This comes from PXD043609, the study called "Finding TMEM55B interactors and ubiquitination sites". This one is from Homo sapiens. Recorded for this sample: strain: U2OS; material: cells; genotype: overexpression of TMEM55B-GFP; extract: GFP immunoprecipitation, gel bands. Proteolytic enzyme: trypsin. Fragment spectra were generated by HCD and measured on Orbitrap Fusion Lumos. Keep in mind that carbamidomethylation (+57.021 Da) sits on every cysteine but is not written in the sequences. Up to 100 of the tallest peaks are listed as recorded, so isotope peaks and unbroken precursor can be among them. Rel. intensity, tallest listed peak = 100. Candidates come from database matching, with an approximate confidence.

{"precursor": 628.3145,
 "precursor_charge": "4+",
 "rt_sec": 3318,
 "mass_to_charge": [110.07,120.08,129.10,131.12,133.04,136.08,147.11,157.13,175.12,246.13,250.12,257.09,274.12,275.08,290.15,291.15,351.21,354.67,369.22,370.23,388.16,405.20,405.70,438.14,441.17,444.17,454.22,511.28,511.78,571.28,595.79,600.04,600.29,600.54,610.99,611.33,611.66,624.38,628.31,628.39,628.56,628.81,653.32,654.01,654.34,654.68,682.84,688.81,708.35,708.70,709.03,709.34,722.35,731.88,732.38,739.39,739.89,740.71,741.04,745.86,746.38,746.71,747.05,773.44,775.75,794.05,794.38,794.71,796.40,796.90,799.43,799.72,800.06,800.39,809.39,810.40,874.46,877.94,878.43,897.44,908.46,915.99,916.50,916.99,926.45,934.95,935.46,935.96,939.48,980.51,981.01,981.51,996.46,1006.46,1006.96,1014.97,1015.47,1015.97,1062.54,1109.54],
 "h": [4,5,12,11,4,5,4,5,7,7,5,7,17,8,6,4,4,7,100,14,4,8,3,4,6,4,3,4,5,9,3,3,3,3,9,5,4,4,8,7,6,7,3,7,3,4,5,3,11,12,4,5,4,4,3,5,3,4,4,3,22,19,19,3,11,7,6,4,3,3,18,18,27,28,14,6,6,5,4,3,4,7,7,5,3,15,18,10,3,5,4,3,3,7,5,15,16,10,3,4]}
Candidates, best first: {"ICNYEGPAKIEVDLVTHSDPPR": 0.99}
Elemental formula: C109H172N30O36S
Taxon: Homo sapiens
Marked peaks: 175.12 y1, 369.22 y3, 571.28 y5, 354.67 y6(2+), 809.39 y7, 405.20 y7(2+), 908.46 y8, 511.28 y9(2+), 682.84 y12(2+), 739.39 y13(2+), 915.99 y17(2+), 610.99 y17(3+), 980.51 y18(2+), 654.01 y18(3+), 746.38 y20(3+), 799.72 y21(3+), 600.04 y21(4+), 274.12 b2, 388.16 b3, 351.21 y3-H2O, 246.13 a2, 628.31 precursor(4+), 275.08 internal CN, 438.14 internal CNY, 441.17 internal THSD, 110.07 Imm-H, 133.04 Imm-C(cam), 136.08 Imm-Y, 370.23 y3 iso1, 405.70 y7(2+) iso1, 600.29 y21(4+) iso1, 600.54 y21(4+) iso2, 611.33 y17(3+) iso1, 611.66 y17(3+) iso2, 628.56 precursor(4+) iso1, 628.81 precursor(4+) iso2, 654.34 y18(3+) iso1, 654.68 y18(3+) iso2, 739.89 y13(2+) iso1, 746.71 y20(3+) iso1, 747.05 y20(3+) iso2, 800.06 y21(3+) iso1, 800.39 y21(3+) iso2, 810.40 y7 iso1, 916.50 y17(2+) iso1, 981.01 y18(2+) iso1, 981.51 y18(2+) iso2